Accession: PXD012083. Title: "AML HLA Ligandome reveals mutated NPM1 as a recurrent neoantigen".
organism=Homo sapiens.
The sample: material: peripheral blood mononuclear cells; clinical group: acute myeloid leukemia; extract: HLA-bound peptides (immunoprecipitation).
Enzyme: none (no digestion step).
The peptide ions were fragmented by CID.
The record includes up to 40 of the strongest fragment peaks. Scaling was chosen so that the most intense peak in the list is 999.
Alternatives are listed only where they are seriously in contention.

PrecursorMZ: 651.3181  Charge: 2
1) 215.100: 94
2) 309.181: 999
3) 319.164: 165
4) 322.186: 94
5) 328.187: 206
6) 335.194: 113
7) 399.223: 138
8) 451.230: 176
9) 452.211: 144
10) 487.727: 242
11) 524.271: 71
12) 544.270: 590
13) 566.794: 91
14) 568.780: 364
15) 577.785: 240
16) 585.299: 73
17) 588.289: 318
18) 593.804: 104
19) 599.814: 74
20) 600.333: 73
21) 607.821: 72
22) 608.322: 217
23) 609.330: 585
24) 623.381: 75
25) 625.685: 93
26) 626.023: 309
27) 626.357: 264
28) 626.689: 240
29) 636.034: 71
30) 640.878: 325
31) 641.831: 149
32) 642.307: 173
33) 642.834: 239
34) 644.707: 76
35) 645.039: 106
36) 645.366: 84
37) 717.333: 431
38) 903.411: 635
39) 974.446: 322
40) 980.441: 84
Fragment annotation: [(322.19, "y2 +RF"), (451.23, "y3 +E"), (588.29, "y4 +H"), (717.33, "y5 +E"), (903.41, "y6 +W"), (452.21, "y6^2"), (974.45, "y7 +A"), (487.73, "y7^2"), (544.27, "y8^2 +L"), (593.80, "y9^2 +V"), (215.10, "b2 +DV"), (328.19, "b3 +L"), (399.22, "b4 +A"), (585.30, "b5 +W"), (980.44, "b8 +EHE"), (568.78, "b9^2 +R"), (642.31, "precursor-H2O^2")]
Best match: DVLAWEHERF, probability 0.99
Chemical formula: C60H84N16O17; Explained intensity: 47%; Backbone bonds with an ion: 9 of 9; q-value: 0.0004; Protein match: BOS complex subunit NCLN (NCLN, Q969V3); Position in protein: 366-375; Organism: Homo sapiens